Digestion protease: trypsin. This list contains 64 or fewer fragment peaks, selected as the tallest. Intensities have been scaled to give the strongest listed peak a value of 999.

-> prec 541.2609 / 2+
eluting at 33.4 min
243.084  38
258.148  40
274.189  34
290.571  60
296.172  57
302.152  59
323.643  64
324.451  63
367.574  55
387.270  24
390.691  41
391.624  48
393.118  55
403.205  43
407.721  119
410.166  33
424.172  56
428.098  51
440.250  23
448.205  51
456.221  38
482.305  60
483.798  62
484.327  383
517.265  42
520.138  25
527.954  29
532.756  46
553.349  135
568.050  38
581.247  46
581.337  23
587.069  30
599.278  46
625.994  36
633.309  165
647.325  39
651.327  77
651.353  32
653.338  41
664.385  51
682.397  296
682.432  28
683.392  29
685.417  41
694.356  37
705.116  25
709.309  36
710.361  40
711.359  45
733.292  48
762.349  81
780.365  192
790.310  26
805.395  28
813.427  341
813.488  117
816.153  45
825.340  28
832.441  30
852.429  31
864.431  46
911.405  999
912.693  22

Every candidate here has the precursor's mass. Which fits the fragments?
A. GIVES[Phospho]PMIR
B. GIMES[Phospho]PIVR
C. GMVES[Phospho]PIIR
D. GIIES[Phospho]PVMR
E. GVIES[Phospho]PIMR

GIMES[Phospho]PIVR, choice B.

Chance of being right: 0.99
Peak annotations: 911.405 -> y7, 484.327 -> y4, 813.427 -> y7-H3PO4, 682.397 -> y6-H3PO4, 780.365 -> y6, 633.309 -> y5-H2O, 553.349 -> y5-H3PO4, 762.349 -> y6-H2O, 651.327 -> y5, 302.152 -> b3, 532.756 -> precursor-NH3++, 390.691 -> y6++, 710.361 -> b7-H3PO4, 274.189 -> y2, 790.310 -> b7-H2O, 387.270 -> y3